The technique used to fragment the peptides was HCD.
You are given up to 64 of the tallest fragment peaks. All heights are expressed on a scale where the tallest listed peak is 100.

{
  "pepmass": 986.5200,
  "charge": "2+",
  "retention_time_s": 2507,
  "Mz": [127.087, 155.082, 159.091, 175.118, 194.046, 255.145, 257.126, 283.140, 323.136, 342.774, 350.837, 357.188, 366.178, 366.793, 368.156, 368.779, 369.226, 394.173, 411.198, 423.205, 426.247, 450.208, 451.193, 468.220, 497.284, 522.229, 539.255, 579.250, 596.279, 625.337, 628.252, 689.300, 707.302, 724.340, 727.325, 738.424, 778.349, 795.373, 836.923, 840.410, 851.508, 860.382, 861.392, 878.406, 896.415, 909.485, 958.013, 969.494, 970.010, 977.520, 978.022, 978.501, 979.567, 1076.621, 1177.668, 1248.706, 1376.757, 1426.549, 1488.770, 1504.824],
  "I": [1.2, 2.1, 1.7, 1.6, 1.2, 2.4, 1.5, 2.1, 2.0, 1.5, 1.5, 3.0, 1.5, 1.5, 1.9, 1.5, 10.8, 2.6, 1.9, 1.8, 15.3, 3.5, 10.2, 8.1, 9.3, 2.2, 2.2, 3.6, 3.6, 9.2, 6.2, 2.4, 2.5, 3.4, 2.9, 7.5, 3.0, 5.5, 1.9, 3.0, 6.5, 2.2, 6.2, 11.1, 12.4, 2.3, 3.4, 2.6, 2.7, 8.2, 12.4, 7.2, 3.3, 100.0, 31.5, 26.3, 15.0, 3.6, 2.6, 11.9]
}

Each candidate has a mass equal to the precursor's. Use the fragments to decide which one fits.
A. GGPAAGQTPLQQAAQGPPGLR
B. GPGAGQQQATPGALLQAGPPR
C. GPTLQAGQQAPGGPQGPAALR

Answer: B
Matched ions (b and y): 6 for A, 22 for B and 5 for C.

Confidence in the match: 99%
Peak identities: 1076.621 y11; 1177.668 y12; 1248.706 y13; 426.247 y4; 1376.757 y14; 896.415 b10; 978.022 precursor-18^2+ isotope; 1504.824 y15; 878.406 b10-18; 369.226 y3; 451.193 b6-17; 497.284 y5; 625.337 y6; 977.520 precursor-18^2+; 468.220 b6; 738.424 y7; 851.508 y8; 795.373 b9; 579.250 b7-17; 596.279 b7; 450.208 b6-18; 724.340 b8; 958.013 y20^2+; 979.567 y10; 778.349 b9-17; 255.145 y2-17; 909.485 y19^2+; 539.255 internal-PGAGQQ; 155.082 b2; 283.140 b4; 411.198 internal-PGAGQ; 175.118 y1; 257.126 internal-QQ; 127.087 a2